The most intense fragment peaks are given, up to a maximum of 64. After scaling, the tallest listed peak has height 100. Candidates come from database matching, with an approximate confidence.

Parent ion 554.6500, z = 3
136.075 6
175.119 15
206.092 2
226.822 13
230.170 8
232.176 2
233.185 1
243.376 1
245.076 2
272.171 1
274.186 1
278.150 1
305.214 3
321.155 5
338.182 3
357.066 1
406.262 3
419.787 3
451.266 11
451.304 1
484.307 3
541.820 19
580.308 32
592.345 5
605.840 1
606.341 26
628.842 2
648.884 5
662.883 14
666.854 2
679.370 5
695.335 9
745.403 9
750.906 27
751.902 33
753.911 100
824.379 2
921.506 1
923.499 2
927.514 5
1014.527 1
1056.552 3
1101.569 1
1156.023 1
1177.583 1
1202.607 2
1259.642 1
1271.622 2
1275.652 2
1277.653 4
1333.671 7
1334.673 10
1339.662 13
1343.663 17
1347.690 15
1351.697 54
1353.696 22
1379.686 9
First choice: (tmtpro)-TK(tmtpro)EDELYR (99%)
Modifications: a TMTpro tag on the N-terminus and a TMTpro tag on K2
Precursor mass error: +0.0 ppm
Share of listed intensity explained: 28%
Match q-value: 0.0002
Residues the ladder does not order: none
Assignments:
y1	175.12
y2	338.18
y3	451.27
y4	580.31
y5	695.34
y6	824.38
y7 2+	628.84
b1	406.26
b2 2+	419.79
b3 2+	484.31
b4 2+	541.82
b5 2+	606.34
b6 2+	662.88
y2-NH3	321.16
Imm-Y	136.08
tag ion	305.21

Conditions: Proteins were digested with trypsin. Spectrometer: Orbitrap Fusion Lumos.